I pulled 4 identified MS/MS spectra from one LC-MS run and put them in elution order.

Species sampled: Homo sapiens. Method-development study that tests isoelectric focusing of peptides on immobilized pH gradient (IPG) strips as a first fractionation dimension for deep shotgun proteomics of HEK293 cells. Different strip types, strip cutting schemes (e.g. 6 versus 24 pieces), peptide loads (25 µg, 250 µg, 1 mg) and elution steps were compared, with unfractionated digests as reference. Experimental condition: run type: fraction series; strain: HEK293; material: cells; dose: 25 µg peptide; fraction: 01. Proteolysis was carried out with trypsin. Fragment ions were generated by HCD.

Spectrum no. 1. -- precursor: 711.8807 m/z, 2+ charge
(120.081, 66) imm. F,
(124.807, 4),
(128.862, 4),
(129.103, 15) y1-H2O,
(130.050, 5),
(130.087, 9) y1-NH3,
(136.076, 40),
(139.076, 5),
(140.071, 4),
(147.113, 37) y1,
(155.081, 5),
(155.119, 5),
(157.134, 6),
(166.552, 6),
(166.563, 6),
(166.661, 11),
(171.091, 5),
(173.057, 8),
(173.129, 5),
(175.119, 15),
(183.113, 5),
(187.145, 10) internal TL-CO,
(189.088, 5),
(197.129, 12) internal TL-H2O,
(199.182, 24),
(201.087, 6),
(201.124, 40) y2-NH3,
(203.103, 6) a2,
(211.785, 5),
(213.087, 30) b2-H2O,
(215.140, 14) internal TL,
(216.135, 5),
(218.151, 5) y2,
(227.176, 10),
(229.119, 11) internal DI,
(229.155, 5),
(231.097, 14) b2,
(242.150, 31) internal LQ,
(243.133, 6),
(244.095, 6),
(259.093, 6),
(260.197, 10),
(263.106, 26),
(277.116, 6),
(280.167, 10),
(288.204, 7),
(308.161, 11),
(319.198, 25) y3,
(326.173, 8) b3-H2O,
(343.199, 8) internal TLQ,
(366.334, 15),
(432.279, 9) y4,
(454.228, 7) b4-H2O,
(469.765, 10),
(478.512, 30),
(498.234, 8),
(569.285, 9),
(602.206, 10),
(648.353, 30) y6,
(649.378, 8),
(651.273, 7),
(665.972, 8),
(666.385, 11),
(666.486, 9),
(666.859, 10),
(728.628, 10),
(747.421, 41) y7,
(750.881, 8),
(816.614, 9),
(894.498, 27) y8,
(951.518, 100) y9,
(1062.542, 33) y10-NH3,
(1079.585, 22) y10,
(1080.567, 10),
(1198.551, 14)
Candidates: {"ETLQGFVTDITAK": 0.99}
Calculated monoisotopic mass: 1421.7402 Da
Error: +4.7 ppm
Protein: Structure-specific endonuclease subunit EME1 (EME1, Q96AY2)

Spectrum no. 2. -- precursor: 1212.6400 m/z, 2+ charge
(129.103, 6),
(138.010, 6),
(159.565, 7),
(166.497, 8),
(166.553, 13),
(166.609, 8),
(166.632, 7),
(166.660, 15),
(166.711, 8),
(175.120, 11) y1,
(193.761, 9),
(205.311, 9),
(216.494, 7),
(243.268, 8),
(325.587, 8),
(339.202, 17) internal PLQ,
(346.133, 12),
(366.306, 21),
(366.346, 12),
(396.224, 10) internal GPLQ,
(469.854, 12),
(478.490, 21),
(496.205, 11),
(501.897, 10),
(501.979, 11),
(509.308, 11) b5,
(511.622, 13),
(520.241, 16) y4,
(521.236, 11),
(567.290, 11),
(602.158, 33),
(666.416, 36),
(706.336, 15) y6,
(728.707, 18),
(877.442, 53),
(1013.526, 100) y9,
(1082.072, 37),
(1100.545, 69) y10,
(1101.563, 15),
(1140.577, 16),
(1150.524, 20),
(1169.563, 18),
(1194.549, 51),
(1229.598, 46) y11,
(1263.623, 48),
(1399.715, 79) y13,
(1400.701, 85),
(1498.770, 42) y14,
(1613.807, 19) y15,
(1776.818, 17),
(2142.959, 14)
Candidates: {"IGPLQSTLDVGLESPPLSVSEER picked at isotope +1": 0.90}
Calculated monoisotopic mass: 2422.2591 Da
Protein: Ubiquitin-protein ligase E3C (UBE3C, Q15386)

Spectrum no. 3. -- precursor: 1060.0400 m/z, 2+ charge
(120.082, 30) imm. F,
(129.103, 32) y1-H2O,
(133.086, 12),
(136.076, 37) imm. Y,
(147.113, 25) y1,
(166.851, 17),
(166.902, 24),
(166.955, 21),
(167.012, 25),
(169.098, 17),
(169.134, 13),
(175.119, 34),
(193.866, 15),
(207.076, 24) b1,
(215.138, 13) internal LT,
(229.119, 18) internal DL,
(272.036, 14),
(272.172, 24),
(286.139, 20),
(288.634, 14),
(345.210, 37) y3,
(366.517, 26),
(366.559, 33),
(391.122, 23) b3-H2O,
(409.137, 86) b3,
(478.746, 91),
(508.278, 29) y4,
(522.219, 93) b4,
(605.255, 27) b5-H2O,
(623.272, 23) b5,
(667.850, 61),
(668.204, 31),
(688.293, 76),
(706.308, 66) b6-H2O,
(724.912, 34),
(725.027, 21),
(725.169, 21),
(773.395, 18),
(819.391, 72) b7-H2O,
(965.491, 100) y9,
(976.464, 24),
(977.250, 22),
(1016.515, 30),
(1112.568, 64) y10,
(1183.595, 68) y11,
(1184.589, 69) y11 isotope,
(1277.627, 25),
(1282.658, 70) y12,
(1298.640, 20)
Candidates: {"[Carbamyl]-YSDLTTLVAFPSSSVYPTK": 0.99}
Calculated monoisotopic mass: 2118.0521 Da
Error: +6.3 ppm
Protein: DNA replication licensing factor MCM3 (MCM3, P25205)

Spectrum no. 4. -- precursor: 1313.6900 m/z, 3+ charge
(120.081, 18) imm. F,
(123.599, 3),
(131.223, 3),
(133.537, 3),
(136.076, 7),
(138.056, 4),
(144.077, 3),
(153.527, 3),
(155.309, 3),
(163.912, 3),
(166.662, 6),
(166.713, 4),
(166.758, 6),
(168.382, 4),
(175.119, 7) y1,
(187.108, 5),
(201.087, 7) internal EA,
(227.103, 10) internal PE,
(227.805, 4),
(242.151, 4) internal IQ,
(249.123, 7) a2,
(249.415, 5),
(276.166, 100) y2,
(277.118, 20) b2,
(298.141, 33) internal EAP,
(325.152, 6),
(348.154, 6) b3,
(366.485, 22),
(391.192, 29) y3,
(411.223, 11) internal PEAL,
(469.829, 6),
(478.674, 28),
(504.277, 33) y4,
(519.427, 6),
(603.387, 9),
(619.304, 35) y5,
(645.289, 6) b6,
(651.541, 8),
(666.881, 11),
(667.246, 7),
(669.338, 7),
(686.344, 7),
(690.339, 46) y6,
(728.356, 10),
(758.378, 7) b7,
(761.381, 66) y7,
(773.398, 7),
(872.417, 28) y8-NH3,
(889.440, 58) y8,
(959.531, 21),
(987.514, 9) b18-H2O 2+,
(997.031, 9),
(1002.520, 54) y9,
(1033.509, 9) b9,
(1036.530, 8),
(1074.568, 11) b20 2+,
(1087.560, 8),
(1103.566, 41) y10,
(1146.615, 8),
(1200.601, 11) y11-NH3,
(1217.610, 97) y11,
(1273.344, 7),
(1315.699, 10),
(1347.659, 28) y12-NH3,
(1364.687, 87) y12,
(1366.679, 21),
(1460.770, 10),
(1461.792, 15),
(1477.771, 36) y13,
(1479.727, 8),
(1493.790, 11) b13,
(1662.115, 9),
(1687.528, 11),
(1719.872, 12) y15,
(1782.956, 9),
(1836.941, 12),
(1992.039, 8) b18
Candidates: {"FEAPEALFQPHLINVEGVGVAELLFNTIQAADIDTR picked at isotope +1": 0.85}
Calculated monoisotopic mass: 3937.0262 Da
Protein: Actin-related protein 2 (ACTR2, P61160)